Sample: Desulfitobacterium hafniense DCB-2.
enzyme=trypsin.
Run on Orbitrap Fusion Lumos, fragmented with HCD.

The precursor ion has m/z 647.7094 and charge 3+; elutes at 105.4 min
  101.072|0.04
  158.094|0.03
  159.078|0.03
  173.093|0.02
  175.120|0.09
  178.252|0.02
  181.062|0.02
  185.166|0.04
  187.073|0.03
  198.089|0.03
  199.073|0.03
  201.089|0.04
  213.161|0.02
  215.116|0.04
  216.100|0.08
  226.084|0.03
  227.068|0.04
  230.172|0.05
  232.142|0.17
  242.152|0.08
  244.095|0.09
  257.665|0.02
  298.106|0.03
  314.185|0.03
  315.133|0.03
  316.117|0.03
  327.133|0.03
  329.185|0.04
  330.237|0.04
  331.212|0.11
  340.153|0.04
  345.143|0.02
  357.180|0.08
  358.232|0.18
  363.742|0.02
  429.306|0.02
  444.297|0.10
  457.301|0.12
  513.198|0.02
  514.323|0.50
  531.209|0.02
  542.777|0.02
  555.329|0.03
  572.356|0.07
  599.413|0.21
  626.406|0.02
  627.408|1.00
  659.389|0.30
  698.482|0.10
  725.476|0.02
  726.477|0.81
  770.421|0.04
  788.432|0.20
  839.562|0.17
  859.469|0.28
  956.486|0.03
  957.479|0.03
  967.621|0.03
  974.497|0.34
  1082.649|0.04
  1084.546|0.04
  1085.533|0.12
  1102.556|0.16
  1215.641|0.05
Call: [+229.1629]-QVGLVLQDAESQIVGR
Confidence in the match: 0.99
Modifications: a TMT 6/10/11-plex tag on the N-terminus; Calculated mass: 1940.0894 Da; Precursor mass error: +8.7 ppm; Bond coverage: 15 of 15; Protein: ABC transporter related (Dhaf_3888, B8FSB6); Protein positions: 86-101; Order not fixed by the main ion series: none
Assigned peaks: 175.120 -> y1, 232.142 -> y2, 331.212 -> y3, 444.297 -> y4, 572.356 -> y5, 659.389 -> y6, 788.432 -> y7, 859.469 -> y8, 974.497 -> y9, 1102.556 -> y10, 1215.641 -> y11, 358.232 -> b1, 457.301 -> b2, 514.323 -> b3, 627.408 -> b4, 726.477 -> b5, 839.562 -> b6, 967.621 -> b7, 1082.649 -> b8, 158.094 -> y1-NH3, 215.116 -> y2-NH3, 314.185 -> y3-NH3, 555.329 -> y5-NH3, 770.421 -> y7-H2O, 956.486 -> y9-H2O, 957.479 -> y9-NH3, 1084.546 -> y10-H2O, 1085.533 -> y10-NH3, 542.777 -> y10-H2O²⁺, 330.237 -> a1, 429.306 -> a2, 599.413 -> a4, 698.482 -> a5, 159.078 -> int(DA-CO), 173.093 -> int(AE-CO), 185.166 -> int(LV-CO), 187.073 -> int(DA), 198.089 -> int(SQ-H2O), 201.089 -> int(AE), 213.161 -> int(LV), 216.100 -> int(SQ), 242.152 -> int(LQ), 244.095 -> int(QD), 298.106 -> int(DAE-H2O), 315.133 -> int(QDA), 316.117 -> int(DAE), 327.133 -> int(ESQ-H2O), 329.185 -> int(SQI), 345.143 -> int(ESQ), 357.180 -> int(LQD), 101.072 -> Q immonium, 230.172 -> tag ion